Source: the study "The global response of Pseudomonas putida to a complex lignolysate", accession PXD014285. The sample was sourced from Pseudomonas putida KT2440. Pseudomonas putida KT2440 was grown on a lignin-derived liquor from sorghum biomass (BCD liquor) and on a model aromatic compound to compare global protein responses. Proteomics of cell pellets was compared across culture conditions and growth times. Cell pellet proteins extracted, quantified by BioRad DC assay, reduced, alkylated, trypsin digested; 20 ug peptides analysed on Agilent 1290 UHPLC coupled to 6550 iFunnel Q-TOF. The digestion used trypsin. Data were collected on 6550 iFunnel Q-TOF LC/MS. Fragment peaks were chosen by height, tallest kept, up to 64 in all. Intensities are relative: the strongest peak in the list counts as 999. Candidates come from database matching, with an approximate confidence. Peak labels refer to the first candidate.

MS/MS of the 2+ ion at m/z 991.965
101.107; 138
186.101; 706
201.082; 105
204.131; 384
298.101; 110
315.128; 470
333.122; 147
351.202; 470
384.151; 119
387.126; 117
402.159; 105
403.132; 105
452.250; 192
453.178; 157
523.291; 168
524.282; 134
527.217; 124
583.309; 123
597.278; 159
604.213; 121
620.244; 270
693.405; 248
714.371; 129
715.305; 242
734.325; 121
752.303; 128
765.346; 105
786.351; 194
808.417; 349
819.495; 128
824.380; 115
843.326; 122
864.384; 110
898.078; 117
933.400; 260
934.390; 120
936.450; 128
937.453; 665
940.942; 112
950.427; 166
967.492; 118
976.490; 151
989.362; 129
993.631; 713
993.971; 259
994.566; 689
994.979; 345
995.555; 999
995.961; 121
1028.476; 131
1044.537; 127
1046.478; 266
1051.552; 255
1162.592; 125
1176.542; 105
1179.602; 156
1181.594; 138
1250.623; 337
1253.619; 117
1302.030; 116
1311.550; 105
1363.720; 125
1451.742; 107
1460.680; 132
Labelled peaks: 204.131 y2 +GK; 351.202 y3 +F; 452.250 y4 +T; 523.291 y5 +A; 693.405 y7 +GI; 808.417 y8 +N[Deamidated]; 937.453 y9 +E; 1179.602 y11 +EI; 1250.623 y12 +A; 1363.720 y13 +L; 315.128 b3 +NAE; 402.159 b4 +S; 620.244 b6 +MS; 933.400 b9 +LAE; 1046.478 b10 +I; 1460.680 b14; 298.101 b3-NH3; 384.151 b4-H2O; 715.305 b7-H2O; 786.351 b8-H2O; 1028.476 b10-H2O; 101.107 imm K
First choice: NAESMSLAEIEN[Deamidated]GIATFGK, confident, 98%
Theoretical neutral mass: 1981.9303 Da | Matched intensity: 40%